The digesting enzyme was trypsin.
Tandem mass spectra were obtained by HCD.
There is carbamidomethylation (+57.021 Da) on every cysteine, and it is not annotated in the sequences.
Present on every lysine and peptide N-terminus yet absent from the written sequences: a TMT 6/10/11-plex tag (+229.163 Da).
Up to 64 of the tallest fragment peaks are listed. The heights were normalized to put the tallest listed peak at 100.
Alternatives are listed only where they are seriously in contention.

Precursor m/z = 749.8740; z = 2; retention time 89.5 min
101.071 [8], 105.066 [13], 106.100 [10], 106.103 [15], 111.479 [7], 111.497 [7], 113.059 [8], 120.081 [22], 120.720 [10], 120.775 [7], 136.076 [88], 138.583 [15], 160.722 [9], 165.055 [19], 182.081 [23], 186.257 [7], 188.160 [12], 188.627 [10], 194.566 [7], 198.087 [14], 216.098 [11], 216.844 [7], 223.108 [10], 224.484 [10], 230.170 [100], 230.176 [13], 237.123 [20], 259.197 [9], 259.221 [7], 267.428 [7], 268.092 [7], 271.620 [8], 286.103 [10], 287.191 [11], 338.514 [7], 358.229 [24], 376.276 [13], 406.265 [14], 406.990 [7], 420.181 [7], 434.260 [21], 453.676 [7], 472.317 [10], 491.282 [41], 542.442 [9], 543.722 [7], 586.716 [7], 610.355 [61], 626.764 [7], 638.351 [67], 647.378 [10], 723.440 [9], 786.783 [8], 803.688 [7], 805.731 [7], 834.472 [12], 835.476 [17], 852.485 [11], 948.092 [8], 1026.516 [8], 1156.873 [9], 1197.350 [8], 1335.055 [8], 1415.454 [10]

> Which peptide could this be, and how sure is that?
GFGFITYSQSY (0.99)

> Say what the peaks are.
y1 (182.081); b1 (287.191); b2 (434.260); b3 (491.282); b4 (638.351); b6 (852.485); b6-H2O (834.472); a1 (259.197); a2 (406.265); a4 (610.355); imm Q (101.071); imm F (120.081); imm Y (136.076); whole tag (230.170)

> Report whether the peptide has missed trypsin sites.
No missed cleavages.